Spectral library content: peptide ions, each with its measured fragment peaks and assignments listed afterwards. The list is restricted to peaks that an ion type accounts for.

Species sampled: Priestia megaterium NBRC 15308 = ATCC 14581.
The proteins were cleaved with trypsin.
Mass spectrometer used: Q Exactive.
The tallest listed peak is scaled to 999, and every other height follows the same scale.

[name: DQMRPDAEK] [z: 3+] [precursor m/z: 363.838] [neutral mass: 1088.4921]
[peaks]
84.045  342 <immonium E-18> / 84.081  999 <immonium K-17>
88.040  547 <a1> / 101.071  47 <immonium Q>
102.055  231 <immonium E> / 104.053  58 <immonium M>
112.087  163 <immonium R-17> / 129.102  664 <y1-18>
130.086  537 <y1-17> / 147.113  364 <y1>
227.065  55 <b2-17> / 244.092  66 <b2>
258.144  160 <y2-18> / 280.139  61 <y5(2+)>
347.192  117 <y3> / 462.219  45 <y4>
500.227  217 <int(MRPD)> / 611.259  120 <b5-17>
715.371  109 <y6> / 829.383  47 <y7-17>
846.410  90 <y7>
END
Confidence: 0.99

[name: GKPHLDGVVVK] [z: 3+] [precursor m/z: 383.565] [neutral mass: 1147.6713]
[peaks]
84.081  569 <immonium K-17> / 86.097  169 <immonium L/I>
110.071  136 <immonium H> / 129.102  999 <y1-18>
130.086  201 <y1-17> / 147.113  159 <y1>
169.097  46 <b2-17> / 186.123  46 <b2>
228.170  14 <y2-18> / 246.181  64 <y2>
256.165  24 <int(GVV)> / 272.124  50 <int(DGV)>
345.249  28 <y3> / 371.191  41 <int(DGVV)>
420.235  37 <b4> / 463.231  48 <int(PHLD)>
501.340  39 <y5> / 520.249  13 <int(PHLDG)>
616.364  26 <y6> / 619.316  59 <int(PHLDGV)>
729.449  30 <y7> / 804.431  16 <b8>
866.510  72 <y8>
END
Confidence: 0.99

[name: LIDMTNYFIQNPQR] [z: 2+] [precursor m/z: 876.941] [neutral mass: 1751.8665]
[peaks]
136.075  63 <immonium Y> / 158.092  43 <y1-17>
175.119  335 <y1> / 199.180  573 <a2>
215.084  28 <int(MT-18)> / 216.098  92 <int(TN)>
219.080  159 <int(DM-28)> / 226.118  179 <int(PQ)>
227.175  200 <b2> / 229.119  59 <int(ID)>
233.094  69 <int(MT)> / 242.149  34 <int(IQ)>
247.074  114 <int(DM)> / 278.113  38 <int(NY)>
329.127  50 <int(MTN-18)> / 330.111  213 <int(DMT-18)>
342.202  464 <b3> / 347.139  38 <int(MTN)>
348.124  85 <int(DMT)> / 379.160  63 <int(TNY)>
382.220  28 <y3-18> / 383.203  301 <y3-17>
400.230  619 <y3> / 425.181  84 <int(NYF)>
497.246  252 <y4-17> / 514.272  551 <y4>
625.308  188 <y5-17> / 642.330  547 <y5>
755.415  644 <y6> / 885.459  38 <y7-17>
902.483  999 <y7> / 1065.545  546 <y8>
1179.589  403 <y9> / 1263.616  26 <y10-17>
1280.635  331 <y10> / 1526.715  189 <y12>
END
Confidence: 0.99

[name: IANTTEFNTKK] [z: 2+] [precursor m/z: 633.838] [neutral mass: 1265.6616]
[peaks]
120.081  126 <immonium F> / 129.102  791 <y1-18>
130.086  306 <y1-17> / 147.112  279 <y1>
157.133  999 <a2> / 185.092  110 <int(TT-18)>
185.128  690 <b2> / 186.087  178 <int(AN)>
188.102  234 <int(NT-28)> / 198.087  174 <int(NT-18)>
203.102  88 <int(TT)> / 212.139  165 <int(TK-18)>
216.098  393 <int(NT)> / 230.149  238 <int(TK)>
231.097  92 <int(TE)> / 257.197  64 <y2-18>
262.117  106 <int(FN)> / 269.123  92 <int(ANT-18)>
275.206  112 <y2> / 287.133  73 <int(ANT)>
299.171  70 <b3> / 326.182  83 <int(NTK-18)>
344.192  30 <int(NTK)> / 363.166  45 <int(FNT)>
376.255  112 <y3> / 476.248  51 <y8-17(2+)>
490.298  108 <y4> / 533.268  72 <y9-17(2+)>
568.784  45 <y10-17(2+)> / 637.364  335 <y5>
748.390  85 <y6-18> / 766.405  217 <y6>
867.458  352 <y7> / 968.498  97 <y8>
1082.535  65 <y9>
END
Confidence: 0.99